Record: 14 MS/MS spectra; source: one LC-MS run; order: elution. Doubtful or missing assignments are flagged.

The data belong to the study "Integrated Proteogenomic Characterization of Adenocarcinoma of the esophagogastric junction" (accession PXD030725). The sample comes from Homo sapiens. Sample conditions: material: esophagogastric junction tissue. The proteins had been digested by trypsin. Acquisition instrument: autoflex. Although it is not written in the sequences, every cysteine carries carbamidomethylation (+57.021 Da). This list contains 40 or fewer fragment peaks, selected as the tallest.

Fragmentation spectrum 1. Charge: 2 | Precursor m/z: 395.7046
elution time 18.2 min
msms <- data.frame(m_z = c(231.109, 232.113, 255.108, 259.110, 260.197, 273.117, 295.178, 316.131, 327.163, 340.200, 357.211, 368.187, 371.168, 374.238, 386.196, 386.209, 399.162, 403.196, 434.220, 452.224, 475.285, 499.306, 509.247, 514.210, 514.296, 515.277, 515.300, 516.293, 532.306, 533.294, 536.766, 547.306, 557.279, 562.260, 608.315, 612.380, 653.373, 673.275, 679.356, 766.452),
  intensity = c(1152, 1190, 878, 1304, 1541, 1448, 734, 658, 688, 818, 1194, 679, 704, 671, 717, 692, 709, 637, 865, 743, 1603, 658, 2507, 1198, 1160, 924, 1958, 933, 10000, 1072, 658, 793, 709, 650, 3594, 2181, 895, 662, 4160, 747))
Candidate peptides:
1. (pyro)-EFGTNIK (tentative)
Fragment annotation: {"231.109": "a2", "255.108": "internal-GTN-H2O", "259.110": "b2", "260.197": "y2", "273.117": "internal-GTN", "316.131": "b3", "357.211": "y3-NH3", "374.238": "y3", "399.162": "b4-H2O", "475.285": "y4", "514.296": "y5-H2O", "515.277": "y5-NH3", "532.306": "y5"}

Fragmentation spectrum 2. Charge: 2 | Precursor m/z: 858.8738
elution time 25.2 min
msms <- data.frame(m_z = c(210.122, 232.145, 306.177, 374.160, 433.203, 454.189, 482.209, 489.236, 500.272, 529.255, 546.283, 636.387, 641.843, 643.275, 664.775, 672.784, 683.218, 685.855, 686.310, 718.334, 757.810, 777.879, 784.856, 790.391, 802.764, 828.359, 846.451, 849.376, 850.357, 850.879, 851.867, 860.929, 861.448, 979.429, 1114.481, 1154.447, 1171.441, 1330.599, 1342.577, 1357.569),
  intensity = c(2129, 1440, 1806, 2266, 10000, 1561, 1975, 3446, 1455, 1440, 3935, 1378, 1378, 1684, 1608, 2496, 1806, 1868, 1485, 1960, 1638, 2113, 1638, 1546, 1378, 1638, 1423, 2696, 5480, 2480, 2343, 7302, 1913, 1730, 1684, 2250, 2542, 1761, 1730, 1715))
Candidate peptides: no peptide assigned

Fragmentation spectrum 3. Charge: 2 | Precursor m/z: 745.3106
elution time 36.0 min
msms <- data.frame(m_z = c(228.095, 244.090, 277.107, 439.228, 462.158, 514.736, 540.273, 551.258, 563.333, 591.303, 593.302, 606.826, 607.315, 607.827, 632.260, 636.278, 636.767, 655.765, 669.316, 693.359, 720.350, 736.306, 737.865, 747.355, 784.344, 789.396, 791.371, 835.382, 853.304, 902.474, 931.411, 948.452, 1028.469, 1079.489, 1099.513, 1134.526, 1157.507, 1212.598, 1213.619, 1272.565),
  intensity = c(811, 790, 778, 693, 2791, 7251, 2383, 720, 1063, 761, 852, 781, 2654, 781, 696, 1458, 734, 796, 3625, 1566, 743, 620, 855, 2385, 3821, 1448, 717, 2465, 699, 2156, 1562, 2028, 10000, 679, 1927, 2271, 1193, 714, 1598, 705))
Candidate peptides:
1. W(diox)NEPFDETYTR (good)
Mods: dioxidation on W1
Bond coverage: 8 of 10
Source protein: Serpin B9 (SERPINB9, P50453)
Protein's organism: Homo sapiens
Residues the ladder does not order: Y9-R11
Fragment annotation: {"244.090": "internal-NE", "439.228": "y3", "462.158": "b3", "514.736": "y8^2+", "540.273": "y4", "636.278": "y10^2+", "669.316": "y5", "736.306": "prec-H2O^2+", "784.344": "y6", "931.411": "y7", "1028.469": "y8", "1157.507": "y9"}

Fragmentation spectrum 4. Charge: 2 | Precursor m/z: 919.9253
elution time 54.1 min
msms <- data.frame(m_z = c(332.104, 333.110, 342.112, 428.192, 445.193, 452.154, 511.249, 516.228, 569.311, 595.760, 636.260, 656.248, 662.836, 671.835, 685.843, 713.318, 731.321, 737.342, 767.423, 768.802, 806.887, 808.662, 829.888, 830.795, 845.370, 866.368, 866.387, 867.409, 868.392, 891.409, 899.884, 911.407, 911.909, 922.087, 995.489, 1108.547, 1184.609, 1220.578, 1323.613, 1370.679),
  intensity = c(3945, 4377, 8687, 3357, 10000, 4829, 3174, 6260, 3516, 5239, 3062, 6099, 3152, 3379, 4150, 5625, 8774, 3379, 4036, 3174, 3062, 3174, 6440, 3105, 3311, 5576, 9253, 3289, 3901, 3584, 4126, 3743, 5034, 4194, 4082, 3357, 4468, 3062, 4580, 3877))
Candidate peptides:
1. DSELASQNKPLWQCY (firm)
Mods: only the fixed ones
Bond coverage: 8 of 14
Source protein: Sister chromatid cohesion protein PDS5 homolog B (PDS5B, Q9NTI5)
Protein's organism: Homo sapiens
Cleavage: one end was not made by the enzyme
Residues the ladder does not order: D1-E3, S6-Q7, P10-L11, W12-Q13, C14-Y15
Fragment annotation: {"332.104": "b3", "342.112": "y2", "445.193": "b4", "516.228": "b5", "656.248": "y4", "713.318": "b7-H2O", "731.321": "b7", "845.370": "b8", "866.387": "y6", "911.407": "prec-NH3^2+", "911.909": "prec-NH3^2+ 13C", "1323.613": "y10"}

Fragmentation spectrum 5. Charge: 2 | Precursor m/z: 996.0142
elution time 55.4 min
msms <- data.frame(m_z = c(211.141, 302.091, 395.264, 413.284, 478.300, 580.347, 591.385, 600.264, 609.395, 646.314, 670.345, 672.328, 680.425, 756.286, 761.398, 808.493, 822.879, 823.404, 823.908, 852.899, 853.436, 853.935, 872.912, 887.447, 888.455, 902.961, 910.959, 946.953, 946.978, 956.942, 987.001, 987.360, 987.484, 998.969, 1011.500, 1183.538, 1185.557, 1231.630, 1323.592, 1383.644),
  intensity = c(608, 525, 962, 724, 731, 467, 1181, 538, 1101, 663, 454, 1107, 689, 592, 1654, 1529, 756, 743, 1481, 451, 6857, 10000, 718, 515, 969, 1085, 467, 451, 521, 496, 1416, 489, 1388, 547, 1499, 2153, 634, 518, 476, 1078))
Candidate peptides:
1. VSVPLIAQGN(deam)SYPSETTVK (good)
Mods: deamidation on N10
Bond coverage: 7 of 18
Source protein: Laminin subunit gamma-1 (LAMC1, P11047)
Protein's organism: Homo sapiens
Residues the ladder does not order: V1-S2, P4-I6, G9-N10, S11-Y12, P13-K19
Fragment annotation: {"211.141": "internal-PL", "395.264": "internal-PLIA", "478.300": "b5-H2O", "591.385": "b6-H2O", "609.395": "b6", "680.425": "b7", "761.398": "y7", "808.493": "b8", "853.436": "y16^2+", "853.935": "y16^2+ 13C", "902.961": "y17^2+", "987.001": "prec-H2O^2+", "987.484": "prec-NH3^2+", "1011.500": "y9", "1183.538": "y11"}

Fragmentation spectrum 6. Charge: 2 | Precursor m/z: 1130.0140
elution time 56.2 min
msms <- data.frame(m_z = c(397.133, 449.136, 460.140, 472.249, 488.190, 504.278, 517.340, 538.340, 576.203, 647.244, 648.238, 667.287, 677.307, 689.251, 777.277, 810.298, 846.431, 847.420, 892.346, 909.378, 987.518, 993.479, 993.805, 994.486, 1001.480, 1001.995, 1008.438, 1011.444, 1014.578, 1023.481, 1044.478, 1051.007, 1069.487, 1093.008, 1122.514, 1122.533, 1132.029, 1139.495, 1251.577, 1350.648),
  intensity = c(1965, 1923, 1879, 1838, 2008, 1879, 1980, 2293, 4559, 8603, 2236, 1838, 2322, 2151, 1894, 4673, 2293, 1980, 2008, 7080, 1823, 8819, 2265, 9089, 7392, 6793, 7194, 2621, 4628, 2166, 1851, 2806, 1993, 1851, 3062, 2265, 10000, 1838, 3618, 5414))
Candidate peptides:
1. DGSCGVAYVVQ(deam)EPGDYEVSVK (good)
Mods: deamidation on Q11
Bond coverage: 7 of 20
Source protein: Filamin-A (FLNA, P21333)
Protein's organism: Homo sapiens
Residues the ladder does not order: D1-V6, P13-K21
Fragment annotation: {"576.203": "b6", "647.244": "b7", "810.298": "b8", "909.378": "b9", "993.479": "y9", "994.486": "y9 13C", "1008.438": "b10", "1122.533": "y10", "1251.577": "y11", "1350.648": "y12"}

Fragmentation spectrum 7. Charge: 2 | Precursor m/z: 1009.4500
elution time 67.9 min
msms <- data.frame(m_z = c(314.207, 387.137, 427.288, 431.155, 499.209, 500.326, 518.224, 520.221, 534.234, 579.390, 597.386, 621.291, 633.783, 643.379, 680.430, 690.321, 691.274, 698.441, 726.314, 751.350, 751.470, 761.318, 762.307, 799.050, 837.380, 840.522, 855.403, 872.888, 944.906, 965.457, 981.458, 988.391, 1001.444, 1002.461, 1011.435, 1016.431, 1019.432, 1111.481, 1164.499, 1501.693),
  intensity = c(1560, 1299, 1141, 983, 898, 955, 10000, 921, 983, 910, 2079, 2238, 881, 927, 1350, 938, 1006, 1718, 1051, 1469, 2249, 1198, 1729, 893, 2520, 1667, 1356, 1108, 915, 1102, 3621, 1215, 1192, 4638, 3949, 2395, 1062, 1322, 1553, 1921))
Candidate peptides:
1. SEHGPISFFPESGQPECL (tentative)
Fragment annotation: {"499.209": "internal-PESGQ", "518.224": "y4", "621.291": "b6", "690.321": "b7-H2O", "837.380": "b8-H2O", "855.403": "b8", "1002.461": "b9", "1016.431": "y9"}

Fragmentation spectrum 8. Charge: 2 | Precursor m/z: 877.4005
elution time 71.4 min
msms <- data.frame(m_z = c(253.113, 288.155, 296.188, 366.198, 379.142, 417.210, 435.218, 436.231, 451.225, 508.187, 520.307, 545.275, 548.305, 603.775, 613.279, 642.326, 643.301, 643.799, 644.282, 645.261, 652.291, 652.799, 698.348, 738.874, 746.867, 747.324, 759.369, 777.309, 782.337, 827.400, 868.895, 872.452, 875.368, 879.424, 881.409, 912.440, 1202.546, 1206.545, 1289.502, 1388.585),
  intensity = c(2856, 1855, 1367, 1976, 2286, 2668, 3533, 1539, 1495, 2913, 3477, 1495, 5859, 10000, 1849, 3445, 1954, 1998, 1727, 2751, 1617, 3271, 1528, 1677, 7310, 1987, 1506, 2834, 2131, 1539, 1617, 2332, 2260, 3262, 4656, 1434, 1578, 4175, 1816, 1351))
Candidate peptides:
1. AFCEPGNVENNGVLSF (fair)
Fragment annotation: {"366.198": "y3", "379.142": "b3", "508.187": "b4", "868.895": "prec-NH3^2+", "875.368": "b8", "879.424": "y8", "1289.502": "b12", "1388.585": "b13"}

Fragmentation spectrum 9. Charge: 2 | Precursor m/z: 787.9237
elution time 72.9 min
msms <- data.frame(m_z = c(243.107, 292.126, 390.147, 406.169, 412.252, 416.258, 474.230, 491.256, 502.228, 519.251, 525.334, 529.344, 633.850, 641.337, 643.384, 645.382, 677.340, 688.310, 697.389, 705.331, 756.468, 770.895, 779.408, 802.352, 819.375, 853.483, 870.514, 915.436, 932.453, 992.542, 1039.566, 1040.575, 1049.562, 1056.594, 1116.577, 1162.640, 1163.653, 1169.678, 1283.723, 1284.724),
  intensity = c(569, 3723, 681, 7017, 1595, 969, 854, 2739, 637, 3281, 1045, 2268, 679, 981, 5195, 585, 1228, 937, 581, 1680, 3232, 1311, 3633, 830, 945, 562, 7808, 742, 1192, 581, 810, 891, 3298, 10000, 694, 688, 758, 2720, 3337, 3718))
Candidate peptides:
1. YQNIWNINLQLR (firm)
Mods: none
Bond coverage: 8 of 11
Source protein: Glutathione S-transferase kappa 1 (GSTK1, Q9Y2Q3)
Protein's organism: Homo sapiens
Residues the ladder does not order: Y1-Q2, Q10-R12
Fragment annotation: {"243.107": "internal-QN", "292.126": "b2", "406.169": "b3", "416.258": "y3", "491.256": "a4", "502.228": "b4-NH3", "519.251": "b4", "529.344": "y4", "633.850": "y10-NH3^2+", "643.384": "y5", "677.340": "a5", "688.310": "b5-NH3", "705.331": "b5", "756.468": "y6", "779.408": "prec-NH3^2+", "802.352": "b6-NH3", "819.375": "b6", "853.483": "y7-NH3", "870.514": "y7", "915.436": "b7-NH3", "932.453": "b7", "1039.566": "y8-NH3", "1040.575": "y8-NH3 13C", "1056.594": "y8", "1169.678": "y9", "1283.723": "y10", "1284.724": "y10 13C"}

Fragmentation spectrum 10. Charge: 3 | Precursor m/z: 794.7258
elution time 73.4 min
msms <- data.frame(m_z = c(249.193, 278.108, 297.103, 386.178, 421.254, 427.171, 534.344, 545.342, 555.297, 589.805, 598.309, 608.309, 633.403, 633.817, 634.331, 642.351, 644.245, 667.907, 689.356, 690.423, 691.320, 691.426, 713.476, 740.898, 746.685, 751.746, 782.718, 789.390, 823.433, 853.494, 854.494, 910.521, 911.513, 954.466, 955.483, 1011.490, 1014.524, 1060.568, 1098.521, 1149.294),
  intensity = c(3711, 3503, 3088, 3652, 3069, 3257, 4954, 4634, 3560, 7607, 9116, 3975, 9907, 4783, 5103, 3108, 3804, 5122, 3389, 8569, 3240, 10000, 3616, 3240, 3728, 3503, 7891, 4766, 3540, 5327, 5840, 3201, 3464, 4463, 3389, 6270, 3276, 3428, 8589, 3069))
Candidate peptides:
1. HAVLLVGYGTDSASGMDYWIVK (firm)
Mods: none
Bond coverage: 11 of 21
Source protein: Dipeptidyl peptidase 1 (CTSC, P53634)
Protein's organism: Homo sapiens
Cleavage: one end was not made by the enzyme
Residues the ladder does not order: H1-L4, T10-A13, D17-Y18, W19-K22
Fragment annotation: {"421.254": "b4", "534.344": "b5", "545.342": "y4", "598.309": "b12-H2O^2+", "633.403": "b6", "633.817": "b13-H2O^2+", "690.423": "b7", "823.433": "y6", "853.494": "b8", "854.494": "b8 13C", "910.521": "b9", "954.466": "y7", "1011.490": "y8", "1098.521": "y9"}

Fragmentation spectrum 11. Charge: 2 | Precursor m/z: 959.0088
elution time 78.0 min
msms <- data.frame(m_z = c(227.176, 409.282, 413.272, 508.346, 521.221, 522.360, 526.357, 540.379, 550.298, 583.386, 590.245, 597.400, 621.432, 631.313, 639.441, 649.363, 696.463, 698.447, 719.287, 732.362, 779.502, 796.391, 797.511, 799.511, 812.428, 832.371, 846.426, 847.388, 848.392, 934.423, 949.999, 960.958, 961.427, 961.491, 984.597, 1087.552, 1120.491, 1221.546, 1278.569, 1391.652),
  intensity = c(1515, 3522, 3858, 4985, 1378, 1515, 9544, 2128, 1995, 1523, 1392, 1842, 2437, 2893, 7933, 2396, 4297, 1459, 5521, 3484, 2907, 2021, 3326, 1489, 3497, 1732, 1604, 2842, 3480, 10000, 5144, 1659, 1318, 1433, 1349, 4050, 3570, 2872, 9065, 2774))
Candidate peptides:
1. LLVSLLGTWSDTSSGGPAR (firm)
Mods: none
Bond coverage: 11 of 18
Source protein: Protein transport protein Sec61 subunit alpha isoform 1 (SEC61A1, P61619)
Protein's organism: Homo sapiens
Cleavage: one end was not made by the enzyme
Residues the ladder does not order: S13-R19
Fragment annotation: {"227.176": "b2", "413.272": "b4", "508.346": "b5-H2O", "526.357": "b5", "621.432": "b6-H2O", "631.313": "y7", "639.441": "b6", "696.463": "b7", "732.362": "y8", "779.502": "b8-H2O", "796.391": "y16^2+", "797.511": "b8", "847.388": "y9", "934.423": "y10", "949.999": "prec-H2O^2+", "1120.491": "y11", "1221.546": "y12", "1278.569": "y13", "1391.652": "y14"}

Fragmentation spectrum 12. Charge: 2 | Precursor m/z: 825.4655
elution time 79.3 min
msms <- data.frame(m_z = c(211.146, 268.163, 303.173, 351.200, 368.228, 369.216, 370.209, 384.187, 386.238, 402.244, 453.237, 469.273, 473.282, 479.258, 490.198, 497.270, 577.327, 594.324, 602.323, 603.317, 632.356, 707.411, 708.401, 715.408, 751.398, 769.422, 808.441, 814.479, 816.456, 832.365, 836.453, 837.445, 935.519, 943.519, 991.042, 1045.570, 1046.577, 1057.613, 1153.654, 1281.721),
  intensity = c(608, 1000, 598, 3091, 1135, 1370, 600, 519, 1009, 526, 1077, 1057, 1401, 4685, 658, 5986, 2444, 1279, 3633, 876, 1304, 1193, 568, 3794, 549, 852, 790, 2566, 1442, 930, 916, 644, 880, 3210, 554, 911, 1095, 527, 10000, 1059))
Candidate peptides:
1. (+26)-LAGTQPLEVLEAVQR (good)
Mods: an acetaldehyde adduct on the N-terminus
Bond coverage: 12 of 14
Source protein: Ubiquitin-like modifier-activating enzyme 1 (UBA1, P22314)
Protein's organism: Homo sapiens
Residues the ladder does not order: L1-A2, Q14-R15
Fragment annotation: {"211.146": "b2", "268.163": "b3", "303.173": "y2", "351.200": "b4-H2O", "369.216": "b4", "384.187": "internal-GTQP", "402.244": "y3", "469.273": "a5", "473.282": "y4", "479.258": "b5-H2O", "497.270": "b5", "577.327": "y10^2+", "594.324": "b6", "602.323": "y5", "632.356": "y11-H2O^2+", "707.411": "b7", "715.408": "y6", "814.479": "y7", "816.456": "prec-H2O^2+", "836.453": "b8", "935.519": "b9", "943.519": "y8", "1153.654": "y10", "1281.721": "y11"}

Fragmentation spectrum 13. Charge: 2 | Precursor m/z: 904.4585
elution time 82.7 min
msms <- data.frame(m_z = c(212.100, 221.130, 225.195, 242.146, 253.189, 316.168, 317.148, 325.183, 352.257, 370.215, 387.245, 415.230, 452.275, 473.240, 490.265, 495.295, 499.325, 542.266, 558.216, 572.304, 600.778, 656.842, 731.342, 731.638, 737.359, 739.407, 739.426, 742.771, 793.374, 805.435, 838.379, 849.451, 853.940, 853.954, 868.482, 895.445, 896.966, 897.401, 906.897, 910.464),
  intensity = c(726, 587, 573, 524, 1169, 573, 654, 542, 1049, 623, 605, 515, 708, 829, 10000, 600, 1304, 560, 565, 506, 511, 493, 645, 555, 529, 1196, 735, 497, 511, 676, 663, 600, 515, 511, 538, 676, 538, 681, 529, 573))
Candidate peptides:
1. (+26)-LLVFSTDAGFHFAGDGK (speculative)
Fragment annotation: {"225.195": "a2", "253.189": "b2", "352.257": "b3", "499.325": "b4", "731.342": "y7", "895.445": "prec-H2O^2+"}

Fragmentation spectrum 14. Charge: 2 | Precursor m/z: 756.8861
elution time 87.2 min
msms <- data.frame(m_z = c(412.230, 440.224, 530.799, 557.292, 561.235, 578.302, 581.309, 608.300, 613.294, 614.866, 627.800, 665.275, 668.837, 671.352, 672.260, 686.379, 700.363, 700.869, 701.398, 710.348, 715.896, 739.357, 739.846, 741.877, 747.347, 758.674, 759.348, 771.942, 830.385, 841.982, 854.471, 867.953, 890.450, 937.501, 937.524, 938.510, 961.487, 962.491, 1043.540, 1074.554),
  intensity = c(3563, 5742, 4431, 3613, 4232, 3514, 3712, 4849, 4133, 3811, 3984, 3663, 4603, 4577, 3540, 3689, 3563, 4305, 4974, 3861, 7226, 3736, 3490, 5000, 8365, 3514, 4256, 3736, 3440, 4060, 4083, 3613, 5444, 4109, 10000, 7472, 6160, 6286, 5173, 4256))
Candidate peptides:
1. LPCSFATLALLGSY (tentative)
Fragment annotation: {"759.348": "b7-H2O", "890.450": "b8", "961.487": "b9", "962.491": "b9 13C", "1074.554": "b10"}